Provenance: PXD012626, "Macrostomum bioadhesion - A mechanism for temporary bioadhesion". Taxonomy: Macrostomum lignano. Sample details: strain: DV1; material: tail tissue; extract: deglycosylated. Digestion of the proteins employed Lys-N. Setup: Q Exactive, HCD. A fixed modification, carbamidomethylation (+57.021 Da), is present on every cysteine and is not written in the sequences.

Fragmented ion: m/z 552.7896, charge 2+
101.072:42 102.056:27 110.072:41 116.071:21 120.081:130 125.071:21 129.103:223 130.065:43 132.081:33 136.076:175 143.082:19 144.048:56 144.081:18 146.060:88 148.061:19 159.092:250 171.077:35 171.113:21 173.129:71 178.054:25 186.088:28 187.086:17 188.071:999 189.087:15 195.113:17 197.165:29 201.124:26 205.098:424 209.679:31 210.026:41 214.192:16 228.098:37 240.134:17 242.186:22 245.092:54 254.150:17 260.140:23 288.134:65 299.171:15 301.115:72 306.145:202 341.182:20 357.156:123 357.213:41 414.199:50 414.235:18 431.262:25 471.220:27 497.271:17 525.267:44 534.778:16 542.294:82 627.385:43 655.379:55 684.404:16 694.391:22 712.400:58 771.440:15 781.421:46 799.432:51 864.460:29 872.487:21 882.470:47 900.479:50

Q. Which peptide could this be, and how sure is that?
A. KLDGQLGSTW 99%

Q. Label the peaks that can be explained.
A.
m/z 205.098: y1 +W
m/z 306.145: y2 +T
m/z 242.186: b2 +KL
m/z 357.213: b3 +D
m/z 414.235: b4 +G
m/z 542.294: b5 +Q
m/z 655.379: b6 +L
m/z 712.400: b7 +G
m/z 799.432: b8 +S
m/z 900.479: b9 +T
m/z 187.086: y1-H2O
m/z 288.134: y2-H2O
m/z 525.267: b5-NH3
m/z 694.391: b7-H2O
m/z 781.421: b8-H2O
m/z 882.470: b9-H2O
m/z 214.192: a2
m/z 627.385: a6
m/z 684.404: a7
m/z 771.440: a8
m/z 872.487: a9
m/z 299.171: int(GQL)
m/z 301.115: int(DGQ)
m/z 414.199: int(LDGQ)
m/z 101.072: imm. Q
m/z 159.092: imm. W

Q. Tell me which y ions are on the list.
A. y1 and y2.

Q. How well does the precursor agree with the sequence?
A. +3.2 ppm, based on a calculated m/z of 552.7878.

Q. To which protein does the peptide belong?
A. ATP-dependent DNA helicase (A0A1I8H8S6), residues 2630 to 2639 (not unique: other genes encoding it, 3).

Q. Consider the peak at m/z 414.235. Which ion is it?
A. m/z: 414.235 | Ion: b4 | Description: the first 4 residues (KLDG), charge 1+